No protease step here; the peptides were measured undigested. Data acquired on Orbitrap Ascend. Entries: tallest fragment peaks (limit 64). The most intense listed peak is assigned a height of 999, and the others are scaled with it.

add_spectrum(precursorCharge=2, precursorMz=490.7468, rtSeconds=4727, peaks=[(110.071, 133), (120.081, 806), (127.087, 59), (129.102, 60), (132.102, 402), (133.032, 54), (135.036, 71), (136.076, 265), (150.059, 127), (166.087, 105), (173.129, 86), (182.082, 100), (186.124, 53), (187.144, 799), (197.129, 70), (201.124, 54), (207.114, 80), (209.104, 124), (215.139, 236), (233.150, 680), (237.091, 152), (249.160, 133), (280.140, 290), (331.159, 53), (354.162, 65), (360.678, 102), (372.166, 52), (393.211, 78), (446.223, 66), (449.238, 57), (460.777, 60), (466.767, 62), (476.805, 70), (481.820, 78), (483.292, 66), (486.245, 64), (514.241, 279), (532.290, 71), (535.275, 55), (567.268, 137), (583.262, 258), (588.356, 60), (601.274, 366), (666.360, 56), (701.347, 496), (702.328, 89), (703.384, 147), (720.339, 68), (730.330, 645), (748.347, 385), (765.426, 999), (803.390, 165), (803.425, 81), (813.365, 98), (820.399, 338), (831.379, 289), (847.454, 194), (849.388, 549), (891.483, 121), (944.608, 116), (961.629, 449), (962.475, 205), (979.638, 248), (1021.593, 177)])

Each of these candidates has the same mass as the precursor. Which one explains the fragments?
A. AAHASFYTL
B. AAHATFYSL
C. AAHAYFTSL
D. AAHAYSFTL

D - AAHAYSFTL.

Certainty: secure
Ions assigned: y1 at 132.102 | y2 at 233.150 | y6 at 701.347 | b3 at 280.140 | b5 at 514.241 | b6 at 601.274 | b7 at 748.347 | b8 at 849.388 | y2-H2O at 215.139 | y4-H2O at 449.238 | y7-H2O at 820.399 | y8-H2O 2+ at 446.223 | b6-H2O at 583.262 | b7-H2O at 730.330 | b8-H2O at 831.379 | a5 at 486.245 | int AH at 209.104 | int HAY at 372.166 | immonium H at 110.071 | immonium F at 120.081 | immonium Y at 136.076